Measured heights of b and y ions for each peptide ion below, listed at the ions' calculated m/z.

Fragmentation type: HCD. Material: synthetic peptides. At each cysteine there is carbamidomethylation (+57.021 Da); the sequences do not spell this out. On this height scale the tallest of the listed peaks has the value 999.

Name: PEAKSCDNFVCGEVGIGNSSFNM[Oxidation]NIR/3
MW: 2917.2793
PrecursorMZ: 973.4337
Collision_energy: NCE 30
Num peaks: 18
175.1190 255 y1
227.1026 216 b2
298.1397 161 b3
402.2459 148 y3
663.3170 166 y12^2
663.3243 166 y5
673.2974 138 b6
747.8030 232 b13^2
810.3927 153 y6
897.4247 288 y7
984.4567 268 y8
1049.4357 193 b9
1098.4996 298 y9
1148.5040 180 b10
1155.5211 999 y10
1268.6052 172 y11
1325.6267 533 y12
1494.5988 147 b13

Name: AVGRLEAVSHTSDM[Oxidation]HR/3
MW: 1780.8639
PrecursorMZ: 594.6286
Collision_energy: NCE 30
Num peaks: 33
171.1128 83 b2
175.1190 477 y1
312.1779 81 y2
313.6847 14 b6^2
349.2032 57 b7^2
381.6636 97 y6^2
384.2354 58 b4
398.7374 35 b8^2
442.2534 54 b9^2
450.1931 519 y7^2
459.2133 308 y3
493.7091 317 y8^2
510.7829 590 b10^2
543.2433 25 y9^2
561.3067 726 b11^2
574.2402 91 y4
578.7618 98 y10^2
604.8228 68 b12^2
626.3621 250 b6
643.2831 43 y11^2
661.2722 739 y5
662.3362 282 b13^2
697.3992 448 b7
699.8251 47 y12^2
735.8539 77 b14^2
762.3199 999 y6
796.4676 639 b8
804.3834 82 b15^2
806.3865 66 y14^2
883.4996 976 b9
899.3788 159 y7
986.4108 124 y8
1020.5585 32 b10

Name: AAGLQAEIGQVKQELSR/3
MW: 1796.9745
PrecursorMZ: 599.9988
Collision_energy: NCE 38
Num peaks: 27
143.0815 453 b2
175.1190 234 y1
200.1030 943 b3
262.1510 148 y2
313.1870 149 b4
375.2350 233 y3
380.7192 91 y6^2
430.2534 42 y7^2
441.2456 31 b5
494.2827 41 y8^2
504.2776 266 y4
512.2827 9 b6
522.7935 479 y9^2
579.3355 412 y10^2
632.3362 577 y5
643.8568 186 y11^2
679.3754 430 y12^2
743.4046 158 y13^2
760.4312 814 y6
799.9467 15 y14^2
828.4574 37 y15^2
859.4996 530 y7
987.5582 172 y8
1044.5796 999 y9
1157.6637 308 y10
1286.7063 148 y11
1357.7434 102 y12

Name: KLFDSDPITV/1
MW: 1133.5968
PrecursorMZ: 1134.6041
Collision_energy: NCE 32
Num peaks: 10
219.1339 58 y2
242.1863 53 b2
389.2547 113 b3
429.2708 132 y4
504.2816 239 b4
591.3137 117 b5
706.3406 999 b6
803.3934 52 b7
916.4775 201 b8
1017.5251 79 b9

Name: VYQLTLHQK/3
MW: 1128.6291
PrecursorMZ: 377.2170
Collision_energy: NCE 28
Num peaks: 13
147.1128 231 y1
263.1390 138 b2
275.1714 216 y2
313.6847 113 y5^2
370.2267 151 y6^2
391.1976 45 b3
412.2303 502 y3
434.2560 204 y7^2
515.7877 379 y8^2
525.3143 294 y4
626.3621 759 y5
739.4461 999 y6
867.5047 80 y7

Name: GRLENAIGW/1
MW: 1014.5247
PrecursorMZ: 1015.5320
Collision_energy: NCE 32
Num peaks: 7
214.1299 329 b2
262.1186 234 y2
456.2565 999 b4
570.2994 583 b5
641.3365 482 b6
754.4206 560 b7
811.4421 615 b8

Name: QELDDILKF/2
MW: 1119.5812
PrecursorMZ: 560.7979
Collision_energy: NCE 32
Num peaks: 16
166.0863 289 y1
258.1085 185 b2
294.1812 999 y2
371.1925 69 b3
407.2653 273 y3
432.2473 27 y7^2
478.2584 123 b8^2
486.2195 25 b4
520.3494 124 y4
601.2464 86 b5
635.3763 244 y5
714.3304 75 b6
750.4033 420 y6
827.4146 22 b7
863.4873 281 y7
992.5299 58 y8

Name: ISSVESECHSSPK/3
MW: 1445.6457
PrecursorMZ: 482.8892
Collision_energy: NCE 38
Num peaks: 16
147.1128 609 y1
201.1234 750 b2
244.1656 999 y2
331.1976 325 y3
358.1632 152 y6^2
418.2296 412 y4
466.2005 341 y8^2
530.7219 257 y9^2
555.2885 381 y5
580.2560 197 y10^2
623.7720 86 y11^2
715.3192 517 y6
844.3618 232 y7
931.3938 975 y8
1060.4364 824 y9
1159.5048 96 y10